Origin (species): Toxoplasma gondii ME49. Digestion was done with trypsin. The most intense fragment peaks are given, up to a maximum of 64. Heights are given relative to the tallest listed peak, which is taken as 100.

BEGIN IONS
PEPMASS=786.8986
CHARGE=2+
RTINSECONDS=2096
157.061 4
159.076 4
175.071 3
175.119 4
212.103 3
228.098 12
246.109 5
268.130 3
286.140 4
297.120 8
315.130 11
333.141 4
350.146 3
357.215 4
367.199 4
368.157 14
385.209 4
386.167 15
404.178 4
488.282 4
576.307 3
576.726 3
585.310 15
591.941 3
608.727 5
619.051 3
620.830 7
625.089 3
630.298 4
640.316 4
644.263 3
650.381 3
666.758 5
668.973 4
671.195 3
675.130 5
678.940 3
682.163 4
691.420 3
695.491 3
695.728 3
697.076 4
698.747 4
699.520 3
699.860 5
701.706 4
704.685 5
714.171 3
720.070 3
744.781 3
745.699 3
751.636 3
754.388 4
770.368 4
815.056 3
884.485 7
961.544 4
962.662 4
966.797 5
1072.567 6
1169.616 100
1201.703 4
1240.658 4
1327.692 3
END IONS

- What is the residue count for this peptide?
  16 amino acid residues.

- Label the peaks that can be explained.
  175.119 (y1), 488.282 (y4), 884.485 (y8), 1072.567 (y10), 1169.616 (y11), 585.310 (y11(2+)), 1240.658 (y12), 620.830 (y12(2+)), 1327.692 (y13), 699.860 (y14(2+)), 175.071 (b2), 246.109 (b3), 333.141 (b4), 404.178 (b5), 576.307 (y11-18(2+)), 157.061 (b2-18), 228.098 (b3-18), 315.130 (b4-18), 386.167 (b5-18), 770.368 (b9-18), 159.076 (internal SA), 268.130 (internal PST-18), 286.140 (internal PST), 385.209 (internal PSTV)

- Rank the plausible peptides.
  SSASAPSTVPAEALER (confidence 99%)